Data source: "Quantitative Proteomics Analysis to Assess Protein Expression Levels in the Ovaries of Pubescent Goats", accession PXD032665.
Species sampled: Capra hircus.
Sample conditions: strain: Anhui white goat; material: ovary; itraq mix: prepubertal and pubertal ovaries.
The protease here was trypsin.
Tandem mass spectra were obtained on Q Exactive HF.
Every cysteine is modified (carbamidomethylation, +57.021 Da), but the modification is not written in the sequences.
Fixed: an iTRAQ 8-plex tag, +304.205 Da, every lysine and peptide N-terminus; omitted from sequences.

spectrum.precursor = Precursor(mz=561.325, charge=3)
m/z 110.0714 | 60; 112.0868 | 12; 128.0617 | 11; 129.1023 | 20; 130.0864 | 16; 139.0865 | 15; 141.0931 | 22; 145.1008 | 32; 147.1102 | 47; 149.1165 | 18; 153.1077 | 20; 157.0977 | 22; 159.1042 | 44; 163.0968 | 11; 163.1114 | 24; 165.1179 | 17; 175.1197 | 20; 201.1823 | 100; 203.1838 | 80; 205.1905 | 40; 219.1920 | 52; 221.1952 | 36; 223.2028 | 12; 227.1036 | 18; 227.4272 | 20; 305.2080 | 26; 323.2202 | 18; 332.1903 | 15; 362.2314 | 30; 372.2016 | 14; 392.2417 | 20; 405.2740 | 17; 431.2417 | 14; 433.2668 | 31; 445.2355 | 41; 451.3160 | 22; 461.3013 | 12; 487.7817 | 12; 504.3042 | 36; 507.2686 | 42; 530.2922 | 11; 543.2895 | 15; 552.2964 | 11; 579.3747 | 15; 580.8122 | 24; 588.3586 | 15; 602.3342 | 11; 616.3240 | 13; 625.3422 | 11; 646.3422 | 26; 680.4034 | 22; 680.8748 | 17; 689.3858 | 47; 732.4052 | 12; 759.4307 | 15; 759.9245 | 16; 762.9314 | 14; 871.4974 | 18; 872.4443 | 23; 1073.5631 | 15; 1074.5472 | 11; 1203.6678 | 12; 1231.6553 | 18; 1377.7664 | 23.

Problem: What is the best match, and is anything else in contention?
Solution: SDRPELTGAK
Chance of being right: 0.99
Other candidates: -

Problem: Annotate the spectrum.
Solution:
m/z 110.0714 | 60 ?; 112.0868 | 12 R-NH3 immonium; 128.0617 | 11 ?; 129.1023 | 20 ?; 130.0864 | 16 ?; 139.0865 | 15 ?; 141.0931 | 22 ?; 145.1008 | 32 ?; 147.1102 | 47 ?; 149.1165 | 18 ?; 153.1077 | 20 ?; 157.0977 | 22 ?; 159.1042 | 44 ?; 163.0968 | 11 ?; 163.1114 | 24 ?; 165.1179 | 17 ?; 175.1197 | 20 ?; 201.1823 | 100 ?; 203.1838 | 80 ?; 205.1905 | 40 ?; 219.1920 | 52 ?; 221.1952 | 36 ?; 223.2028 | 12 ?; 227.1036 | 18 ?; 227.4272 | 20 ?; 305.2080 | 26 ?; 323.2202 | 18 ?; 332.1903 | 15 b(3)++; 362.2314 | 30 ?; 372.2016 | 14 b(4)-NH3++; 392.2417 | 20 b(1)+; 405.2740 | 17 ?; 431.2417 | 14 ?; 433.2668 | 31 ?; 445.2355 | 41 b(5)++; 451.3160 | 22 y(1)+; 461.3013 | 12 ?; 487.7817 | 12 ?; 504.3042 | 36 ?; 507.2686 | 42 b(2)+; 530.2922 | 11 ?; 543.2895 | 15 b(7)-H2O++; 552.2964 | 11 b(7)++; 579.3747 | 15 y(3)+; 580.8122 | 24 b(8)++; 588.3586 | 15 y(8)++; 602.3342 | 11 ?; 616.3240 | 13 b(9)++; 625.3422 | 11 ?; 646.3422 | 26 b(3)-NH3+; 680.4034 | 22 ?; 680.8748 | 17 ?; 689.3858 | 47 ?; 732.4052 | 12 ?; 759.4307 | 15 ?; 759.9245 | 16 ?; 762.9314 | 14 ?; 871.4974 | 18 ?; 872.4443 | 23 b(5)-NH3+; 1073.5631 | 15 ?; 1074.5472 | 11 ?; 1203.6678 | 12 ?; 1231.6553 | 18 b(9)+; 1377.7664 | 23 ?.

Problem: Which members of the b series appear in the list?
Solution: b1, b2, b3, b5, b7, b8 and b9.

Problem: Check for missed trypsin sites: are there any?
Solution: Missed cleavages: none.